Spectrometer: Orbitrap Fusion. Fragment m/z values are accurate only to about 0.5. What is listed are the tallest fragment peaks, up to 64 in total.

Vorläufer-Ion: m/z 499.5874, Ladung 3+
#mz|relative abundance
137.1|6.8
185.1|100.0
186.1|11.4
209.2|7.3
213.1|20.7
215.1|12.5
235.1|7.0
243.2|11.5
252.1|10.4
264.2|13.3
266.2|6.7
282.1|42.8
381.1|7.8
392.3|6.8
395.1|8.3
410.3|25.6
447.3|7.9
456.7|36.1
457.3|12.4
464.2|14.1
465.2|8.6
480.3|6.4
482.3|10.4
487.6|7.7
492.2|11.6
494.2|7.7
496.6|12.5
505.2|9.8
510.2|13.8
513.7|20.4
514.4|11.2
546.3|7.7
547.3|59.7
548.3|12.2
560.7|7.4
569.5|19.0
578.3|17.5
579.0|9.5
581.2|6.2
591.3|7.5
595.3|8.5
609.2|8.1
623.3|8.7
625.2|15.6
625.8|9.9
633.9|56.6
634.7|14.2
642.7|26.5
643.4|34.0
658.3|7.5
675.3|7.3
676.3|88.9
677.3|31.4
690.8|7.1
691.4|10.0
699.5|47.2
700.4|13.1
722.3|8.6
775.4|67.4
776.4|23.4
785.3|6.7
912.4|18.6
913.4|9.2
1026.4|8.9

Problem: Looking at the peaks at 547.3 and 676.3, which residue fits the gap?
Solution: Gap: 129.0 | Match: glutamate (E) | Residue mass: 129.0

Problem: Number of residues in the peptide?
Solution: A total of 12 residues.

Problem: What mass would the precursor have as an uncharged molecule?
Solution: 1495.740 Da, calculated as (m/z − 1.00728) × 3.

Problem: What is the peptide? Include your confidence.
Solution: {"VLEENHVEHQPR(+10.01)": 0.99}

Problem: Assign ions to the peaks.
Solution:
- y(1)+, 185.1
- b(2)+, 213.1
- y(2)-H2O+, 264.2
- y(2)+, 282.1
- y(3)-H2O+, 392.3
- y(3)+, 410.3
- y(7)++, 456.7
- y(8)++, 513.7
- y(4)+, 547.3
- y(4)+ M+1, 548.3
- y(9)++, 578.3
- y(10)-H2O++, 633.9
- y(10)++, 642.7
- y(5)-H2O+, 658.3
- y(5)+, 676.3
- y(5)+ M+1, 677.3
- y(11)++, 699.5
- b(6)+, 722.3
- y(6)+, 775.4
- y(6)+ M+1, 776.4
- y(7)+, 912.4
- y(7)+ M+1, 913.4
- y(8)+, 1026.4

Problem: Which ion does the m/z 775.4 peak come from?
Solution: The peak at m/z 775.4 belongs to y(6)+, i.e. the last 6 residues (VEHQPR), charge 1+.

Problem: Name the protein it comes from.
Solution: Oxysterol-binding protein-related protein 3 (OSBPL3, Q9H4L5), residues 842 to 853.